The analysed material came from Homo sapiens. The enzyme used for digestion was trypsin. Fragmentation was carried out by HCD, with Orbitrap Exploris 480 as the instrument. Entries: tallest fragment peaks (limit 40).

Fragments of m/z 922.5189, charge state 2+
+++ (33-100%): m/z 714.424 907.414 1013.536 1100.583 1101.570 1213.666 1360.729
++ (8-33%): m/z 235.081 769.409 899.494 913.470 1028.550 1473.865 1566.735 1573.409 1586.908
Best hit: KELLFLSNANPSLLER
Confidence: 90%
Mods: none
Formula: C83H138N22O25
Bond coverage: 7 of 15
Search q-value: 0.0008
Source protein: Small ribosomal subunit protein mS29 (DAP3, P51398)
Position in protein: 378-393
Taxon: Homo sapiens
Observed mass: 1843.023 Da
Annotated peaks: 714.424 is y6 | 899.494 is y8 | 1013.536 is y9 | 1100.583 is y10 | 1213.666 is y11 | 1360.729 is y12 | 1586.908 is y14